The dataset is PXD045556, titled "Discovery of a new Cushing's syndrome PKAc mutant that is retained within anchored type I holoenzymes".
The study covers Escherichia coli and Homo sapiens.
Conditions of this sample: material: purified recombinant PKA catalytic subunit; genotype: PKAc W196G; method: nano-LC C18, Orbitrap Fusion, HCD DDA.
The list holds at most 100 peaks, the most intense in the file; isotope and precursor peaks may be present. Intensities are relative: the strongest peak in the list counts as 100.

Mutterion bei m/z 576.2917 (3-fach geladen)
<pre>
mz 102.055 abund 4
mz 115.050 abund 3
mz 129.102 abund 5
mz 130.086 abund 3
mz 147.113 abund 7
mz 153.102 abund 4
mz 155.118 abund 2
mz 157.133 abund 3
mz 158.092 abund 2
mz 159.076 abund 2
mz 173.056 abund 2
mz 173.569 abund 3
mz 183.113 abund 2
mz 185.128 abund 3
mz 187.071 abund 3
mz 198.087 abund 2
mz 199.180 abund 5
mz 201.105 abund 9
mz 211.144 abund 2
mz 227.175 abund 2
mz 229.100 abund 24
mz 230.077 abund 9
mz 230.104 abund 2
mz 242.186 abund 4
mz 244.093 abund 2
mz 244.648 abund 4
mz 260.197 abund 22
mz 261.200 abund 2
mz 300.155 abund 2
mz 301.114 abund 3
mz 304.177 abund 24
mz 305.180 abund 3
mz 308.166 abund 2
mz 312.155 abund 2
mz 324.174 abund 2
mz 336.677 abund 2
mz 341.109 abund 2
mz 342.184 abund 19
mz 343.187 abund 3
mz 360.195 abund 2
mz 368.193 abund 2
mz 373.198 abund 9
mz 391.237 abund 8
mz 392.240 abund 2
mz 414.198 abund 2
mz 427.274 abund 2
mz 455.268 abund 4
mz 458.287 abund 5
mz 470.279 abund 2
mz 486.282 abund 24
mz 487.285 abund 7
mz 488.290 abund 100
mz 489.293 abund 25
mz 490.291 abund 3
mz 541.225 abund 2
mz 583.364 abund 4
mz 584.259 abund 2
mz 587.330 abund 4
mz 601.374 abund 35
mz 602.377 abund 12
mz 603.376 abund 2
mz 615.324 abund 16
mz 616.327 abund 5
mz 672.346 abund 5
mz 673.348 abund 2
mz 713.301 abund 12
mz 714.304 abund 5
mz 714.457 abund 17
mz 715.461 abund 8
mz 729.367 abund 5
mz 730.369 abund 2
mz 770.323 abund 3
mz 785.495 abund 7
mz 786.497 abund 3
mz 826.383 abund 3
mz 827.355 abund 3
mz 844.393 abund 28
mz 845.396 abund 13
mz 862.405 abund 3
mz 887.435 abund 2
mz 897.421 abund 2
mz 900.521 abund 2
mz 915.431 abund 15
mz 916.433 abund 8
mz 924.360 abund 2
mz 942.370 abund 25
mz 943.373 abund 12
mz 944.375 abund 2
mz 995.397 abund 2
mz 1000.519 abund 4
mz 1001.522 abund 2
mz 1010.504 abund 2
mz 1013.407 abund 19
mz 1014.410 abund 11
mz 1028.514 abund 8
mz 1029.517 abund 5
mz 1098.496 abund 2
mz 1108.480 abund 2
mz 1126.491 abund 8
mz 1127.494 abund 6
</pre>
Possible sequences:
1. RFS(+79.97)LEGGDALIPMLK | 99%
Chemical formula: C74H124N19O24PS; Theoretical neutral mass: 1725.8525 Da; Mass error: +0.4 ppm; Share of listed intensity explained: 91%; Bonds covered: 12 of 14; Order not shown by the fragments: R1-F2, S3-L4
Interpreted peaks:
Imm-E	102.055
GG internal	115.050
y1-H2O	129.102
y1-NH3	130.086
y1	147.113
AL-CO internal	157.133
EG-CO internal	159.076
GD internal	173.056
AL internal	185.128
EG internal	187.071
LI-CO internal	199.180
PM-CO internal	201.105
IP internal	211.144
LI internal	227.175
PM internal	229.100
GGD internal	230.077
PM internal isotope	230.104
y2-H2O	242.186
EGG internal	244.093
y4²⁺	244.648
y2	260.197
y2 isotope	261.200
LEG internal	300.155
GGDA internal	301.114
b2	304.177
b2 isotope	305.180
b5-H3PO4²⁺	308.166
b6-H3PO4²⁺	336.677
IPM internal	342.184
IPM internal isotope	343.187
b3-H3PO4	373.198
y3	391.237
y3 isotope	392.240
LIPM internal	455.268
y4-H2O	470.279
b4-H3PO4	486.282
b4-H3PO4 isotope	487.285
y4	488.290
y4 isotope	489.293
y4 2nd isotope	490.291
b4	584.259
y5	601.374
y5 isotope	602.377
y5 2nd isotope	603.376
b5-H3PO4	615.324
b5-H3PO4 isotope	616.327
b6-H3PO4	672.346
b6-H3PO4 isotope	673.348
b5	713.301
b5 isotope	714.304
y6	714.457
y6 isotope	715.461
b7-H3PO4	729.367
b7-H3PO4 isotope	730.369
b6	770.323
y7	785.495
y7 isotope	786.497
b8-H3PO4	844.393
b8-H3PO4 isotope	845.396
y8	900.521
b9-H3PO4	915.431
b9-H3PO4 isotope	916.433
b8-H2O	924.360
b8	942.370
b8 isotope	943.373
b8 2nd isotope	944.375
b9-H2O	995.397
b9	1013.407
b9 isotope	1014.410
b10-H3PO4	1028.514
b10-H3PO4 isotope	1029.517
a10	1098.496
b10-H2O	1108.480
b10	1126.491
b10 isotope	1127.494